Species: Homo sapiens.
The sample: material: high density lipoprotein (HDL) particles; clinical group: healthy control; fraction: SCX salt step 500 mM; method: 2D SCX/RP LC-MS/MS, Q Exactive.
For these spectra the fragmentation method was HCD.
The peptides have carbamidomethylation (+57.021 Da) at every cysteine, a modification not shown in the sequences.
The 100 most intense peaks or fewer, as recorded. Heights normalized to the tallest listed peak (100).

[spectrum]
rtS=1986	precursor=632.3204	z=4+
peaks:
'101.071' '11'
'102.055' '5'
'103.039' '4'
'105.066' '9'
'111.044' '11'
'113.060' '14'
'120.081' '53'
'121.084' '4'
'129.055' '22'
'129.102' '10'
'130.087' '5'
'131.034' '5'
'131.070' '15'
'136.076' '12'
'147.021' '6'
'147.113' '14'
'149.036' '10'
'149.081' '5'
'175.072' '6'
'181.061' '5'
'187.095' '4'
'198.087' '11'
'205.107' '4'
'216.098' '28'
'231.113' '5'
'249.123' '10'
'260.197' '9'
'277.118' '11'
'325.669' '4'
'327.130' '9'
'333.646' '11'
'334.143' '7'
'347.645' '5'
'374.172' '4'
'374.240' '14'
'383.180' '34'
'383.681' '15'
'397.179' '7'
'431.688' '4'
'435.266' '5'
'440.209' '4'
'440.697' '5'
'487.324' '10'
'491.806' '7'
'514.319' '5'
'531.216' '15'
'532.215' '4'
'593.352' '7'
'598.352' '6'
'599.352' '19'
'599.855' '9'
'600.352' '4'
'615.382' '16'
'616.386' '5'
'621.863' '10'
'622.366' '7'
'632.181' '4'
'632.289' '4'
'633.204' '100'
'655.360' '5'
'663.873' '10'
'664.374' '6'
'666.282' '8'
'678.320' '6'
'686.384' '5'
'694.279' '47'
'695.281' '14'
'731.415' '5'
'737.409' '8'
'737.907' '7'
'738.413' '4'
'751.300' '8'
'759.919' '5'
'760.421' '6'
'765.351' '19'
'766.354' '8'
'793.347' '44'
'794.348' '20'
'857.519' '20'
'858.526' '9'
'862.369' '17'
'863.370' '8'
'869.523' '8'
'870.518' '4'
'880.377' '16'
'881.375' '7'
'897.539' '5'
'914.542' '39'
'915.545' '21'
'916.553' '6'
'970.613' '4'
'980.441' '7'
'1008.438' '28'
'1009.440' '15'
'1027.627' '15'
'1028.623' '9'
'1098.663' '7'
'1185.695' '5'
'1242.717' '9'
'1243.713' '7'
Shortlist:
1. DSGRDYVSQFEGSALGKQ(deam)LNLKL (80%)
Neutral mass: 2525.252 Da
Peak annotations: 101.071 [imm. Q]; 102.055 [imm. E]; 120.081 [imm. F]; 121.084 [imm. F M+1]; 136.076 [imm. Y]; 175.072 [a2]; 198.087 [int. GSA-H2O]; 216.098 [int. GSA]; 260.197 [y2]; 347.645 [b6 2+]; 397.179 [b7 2+]; 431.688 [b8-H2O 2+]; 440.697 [b8 2+]; 487.324 [y4]; 514.319 [y9 2+]; 531.216 [b5]; 532.215 [b5 M+1]; 593.352 [y11 2+]; 621.863 [y12 2+]; 622.366 [y12 2+ M+1]; 666.282 [a6]; 686.384 [y13 2+]; 694.279 [b6]; 695.281 [b6 M+1]; 759.919 [y14 2+]; 760.421 [y14 2+ M+1]; 765.351 [a7]; 766.354 [a7 M+1]; 793.347 [b7]; 794.348 [b7 M+1]; 862.369 [b8-H2O]; 863.370 [b8-H2O M+1]; 880.377 [b8]; 881.375 [b8 M+1]; 897.539 [y8-NH3]; 980.441 [a9]; 1008.438 [b9]; 1009.440 [b9 M+1]; 1242.717 [y12]; 1243.713 [y12 M+1]